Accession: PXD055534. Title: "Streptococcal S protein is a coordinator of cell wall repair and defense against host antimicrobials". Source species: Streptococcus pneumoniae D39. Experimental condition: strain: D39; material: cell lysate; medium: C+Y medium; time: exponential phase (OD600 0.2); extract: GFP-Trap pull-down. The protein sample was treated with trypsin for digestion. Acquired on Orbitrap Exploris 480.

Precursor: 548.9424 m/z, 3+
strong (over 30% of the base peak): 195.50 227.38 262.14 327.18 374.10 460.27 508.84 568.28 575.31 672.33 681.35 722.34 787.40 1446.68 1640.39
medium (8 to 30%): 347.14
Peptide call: ITSHELLEM(ox)DVVDK
Estimated confidence: high
Other contenders: none found
Chemical formula: C70H117N17O26S; Share of listed intensity explained: 52%; Backbone bonds with an ion: 7 of 13; Protein match: Acetyl-coenzyme A carboxylase carboxyl transferase subunit alpha (accA, Q04M48); Position in protein: 196-209; Measured neutral mass: 1643.805 Da; Residues the ladder does not order: I1-S3, H4-E5, L7-E8, D13-K14
Matched peaks: y2 (262.14) | y4 (460.27) | b5 (568.28) | y5 (575.31) | y11(2+) (672.33) | b6 (681.35) | y6 (722.34)